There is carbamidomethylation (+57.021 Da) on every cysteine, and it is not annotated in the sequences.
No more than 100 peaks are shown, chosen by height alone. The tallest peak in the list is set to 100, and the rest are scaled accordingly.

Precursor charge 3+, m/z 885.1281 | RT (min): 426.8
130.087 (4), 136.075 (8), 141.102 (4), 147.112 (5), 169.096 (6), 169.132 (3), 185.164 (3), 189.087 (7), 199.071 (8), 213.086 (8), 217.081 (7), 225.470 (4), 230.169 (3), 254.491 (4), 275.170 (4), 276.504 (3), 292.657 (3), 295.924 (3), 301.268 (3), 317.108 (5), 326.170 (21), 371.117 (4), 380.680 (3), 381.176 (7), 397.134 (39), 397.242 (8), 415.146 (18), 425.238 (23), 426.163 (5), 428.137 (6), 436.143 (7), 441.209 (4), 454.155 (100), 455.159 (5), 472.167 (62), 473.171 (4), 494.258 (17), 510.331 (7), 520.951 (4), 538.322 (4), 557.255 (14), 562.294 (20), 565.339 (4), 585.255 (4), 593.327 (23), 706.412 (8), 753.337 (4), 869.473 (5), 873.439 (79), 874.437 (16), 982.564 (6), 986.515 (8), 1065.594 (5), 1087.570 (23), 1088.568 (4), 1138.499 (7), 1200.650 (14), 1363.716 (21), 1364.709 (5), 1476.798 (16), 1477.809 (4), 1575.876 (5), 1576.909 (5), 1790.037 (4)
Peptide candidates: {"(-17.03)-QSDTGIPAPDLVIYLTLPVDQATSR": "99%"}
Molecular formula: C118H189N29O40
Error: -0.8 ppm
Share of listed intensity explained: 81%
Bond coverage: 13 of 24
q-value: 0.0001
Measured neutral mass: 2652.362 Da
Order not shown by the fragments: Q1-S2, D3-T4, P7-A8, P9-L11, P18-D20, Q21-R25
Assignments:
562.294,y5
873.439,y8
986.515,y9
1087.570,y10
1200.650,y11
1363.716,y12
1476.798,y13
1575.876,y14
199.071,b2
415.146,b4
472.167,b5
585.255,b6
753.337,b8
397.134,b4-H2O
454.155,b5-H2O
557.255,a6
141.102,internal PA-CO
169.096,internal PA
189.087,internal TS
213.086,internal PD
217.081,internal DT
326.170,internal PDL
381.176,internal PAPD
425.238,internal PDLV
494.258,internal PAPDL
538.322,internal PDLVI
593.327,internal PAPDLV
136.075,Y immonium
455.159,b5-H2O 13C
473.171,b5 13C
874.437,y8 13C
1088.568,y10 13C
1364.709,y12 13C
1477.809,y13 13C

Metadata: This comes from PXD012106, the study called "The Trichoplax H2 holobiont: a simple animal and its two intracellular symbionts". Biological source: Trichoplax sp. H2. Experimental condition: material: whole animals. Digestion protease: trypsin. MS/MS on Q Exactive, fragmentation by HCD.